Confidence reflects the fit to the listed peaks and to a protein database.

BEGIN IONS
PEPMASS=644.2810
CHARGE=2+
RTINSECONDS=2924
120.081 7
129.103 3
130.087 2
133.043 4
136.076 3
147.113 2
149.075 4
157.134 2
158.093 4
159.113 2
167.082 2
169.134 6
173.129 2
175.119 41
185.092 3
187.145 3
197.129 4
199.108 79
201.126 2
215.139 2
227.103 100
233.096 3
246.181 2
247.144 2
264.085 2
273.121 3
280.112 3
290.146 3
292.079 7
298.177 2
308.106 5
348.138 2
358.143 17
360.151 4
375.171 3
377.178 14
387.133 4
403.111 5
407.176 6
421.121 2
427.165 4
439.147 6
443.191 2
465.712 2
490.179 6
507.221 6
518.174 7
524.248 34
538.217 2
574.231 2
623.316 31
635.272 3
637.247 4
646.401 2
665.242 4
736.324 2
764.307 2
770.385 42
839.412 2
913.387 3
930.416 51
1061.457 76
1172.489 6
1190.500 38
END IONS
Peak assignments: 120.081 is imm F, 133.043 is imm C(cam), 158.093 is y1-NH3, 175.119 is y1, 199.108 is a2, 227.103 is b2, 247.144 is internal FV, 264.085 is internal MC(cam)-CO, 273.121 is y2-NH3, 280.112 is internal C(cam)F-CO, 290.146 is y2, 292.079 is internal MC(cam), 308.106 is internal C(cam)F, 358.143 is b3, 360.151 is y3-NH3, 377.178 is y3, 403.111 is internal EMC(cam)-H2O, 407.176 is internal C(cam)FV, 421.121 is internal EMC(cam), 439.147 is internal MC(cam)F, 465.712 is y7 2+, 490.179 is a4, 507.221 is y4-NH3, 518.174 is b4, 524.248 is y4, 538.217 is internal MC(cam)FV, 623.316 is y5, 635.272 is precursor-H2O 2+, 637.247 is a5, 665.242 is b5, 764.307 is b6, 770.385 is y6, 913.387 is y7-NH3, 930.416 is y7, 1061.457 is y8, 1172.489 is y9-H2O, 1190.500 is y9
Shortlist:
1. PEMC(cam)FVFSDR (99%)
Elemental formula: C56H82N14O17S2
Calculated mass: 1286.5424 Da
Matched intensity: 90%
Bond coverage: 9 of 9
Protein match: Adenylosuccinate lyase (ADSL, P30566)
Position in protein: 24-33
Observed mass: 1286.547 Da
Termini: one end was not made by the enzyme
Residues the ladder does not order: none

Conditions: Species of origin: Homo sapiens. The sample: strain: BT-549; material: cells; genotype: Flag-STING expression; treatment: anti-Flag immunoprecipitation. Digestion was done with trypsin. Instrument: LTQ Orbitrap Elite (fragmentation by HCD).